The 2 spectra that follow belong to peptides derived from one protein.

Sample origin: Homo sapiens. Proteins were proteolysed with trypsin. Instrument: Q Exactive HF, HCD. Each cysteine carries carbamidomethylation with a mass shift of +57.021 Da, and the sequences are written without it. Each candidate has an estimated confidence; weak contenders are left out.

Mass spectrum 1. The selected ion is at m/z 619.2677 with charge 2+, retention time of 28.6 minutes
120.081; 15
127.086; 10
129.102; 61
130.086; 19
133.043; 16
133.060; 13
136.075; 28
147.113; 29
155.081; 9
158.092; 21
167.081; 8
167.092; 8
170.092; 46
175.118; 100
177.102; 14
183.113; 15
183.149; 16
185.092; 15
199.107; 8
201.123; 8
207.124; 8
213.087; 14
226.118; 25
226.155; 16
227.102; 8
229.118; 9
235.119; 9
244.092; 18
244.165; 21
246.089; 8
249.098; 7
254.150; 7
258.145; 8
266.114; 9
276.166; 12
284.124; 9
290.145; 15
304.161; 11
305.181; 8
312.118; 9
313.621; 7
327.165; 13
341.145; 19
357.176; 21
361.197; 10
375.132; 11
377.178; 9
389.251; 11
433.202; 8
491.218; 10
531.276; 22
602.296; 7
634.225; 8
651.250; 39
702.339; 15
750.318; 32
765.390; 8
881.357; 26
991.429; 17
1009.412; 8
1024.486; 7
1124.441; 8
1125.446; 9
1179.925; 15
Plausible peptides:
- IN[Deamidated]QMVCNSDR | very strong
Peak annotations: 133.043 C(cam) immonium, 158.092 y(1)-NH3+, 175.118 y(1)+, 201.123 a(2)+, 229.118 b(2)+, 290.145 y(2)+, 357.176 b(3)+, 375.132 internal N[Deamidated]QM, 377.178 y(3)+, 491.218 y(4)+, 634.225 y(5)-NH3+, 651.250 y(5)+, 750.318 y(6)+, 881.357 y(7)+, 1009.412 y(8)+, 1124.441 y(9)+, 1125.446 y(9)+ isotope

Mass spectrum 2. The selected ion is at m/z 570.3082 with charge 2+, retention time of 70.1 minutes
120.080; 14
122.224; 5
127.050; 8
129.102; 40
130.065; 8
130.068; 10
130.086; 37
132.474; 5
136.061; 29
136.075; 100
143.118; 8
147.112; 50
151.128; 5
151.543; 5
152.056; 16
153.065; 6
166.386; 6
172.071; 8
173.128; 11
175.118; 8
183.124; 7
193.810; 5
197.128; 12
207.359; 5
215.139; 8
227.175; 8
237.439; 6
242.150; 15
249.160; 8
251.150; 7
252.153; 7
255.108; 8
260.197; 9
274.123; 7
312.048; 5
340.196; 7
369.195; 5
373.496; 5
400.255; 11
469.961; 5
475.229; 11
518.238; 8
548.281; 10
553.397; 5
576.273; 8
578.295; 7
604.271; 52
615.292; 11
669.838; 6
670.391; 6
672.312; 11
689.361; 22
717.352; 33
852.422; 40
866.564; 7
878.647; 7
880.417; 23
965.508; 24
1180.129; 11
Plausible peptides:
- [Delta:H(2)C(2)]-RYEEIYLK | strong
Peak annotations: 129.102 y(1)-H2O+, 130.086 y(1)-NH3+, 136.075 Y immonium, 147.112 y(1)+, 183.124 b(1)+, 260.197 y(2)+, 475.229 b(3)+, 576.273 a(4)+, 604.271 b(4)+, 689.361 a(5)+, 717.352 b(5)+, 852.422 a(6)+, 880.417 b(6)+

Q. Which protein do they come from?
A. Retinoblastoma-associated protein (RB1, P06400).

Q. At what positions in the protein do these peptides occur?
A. RYEEIYLK (320-327), INQMVCNSDR (848-857).

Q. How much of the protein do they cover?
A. Residue count: 18 covered of 928 total (2%).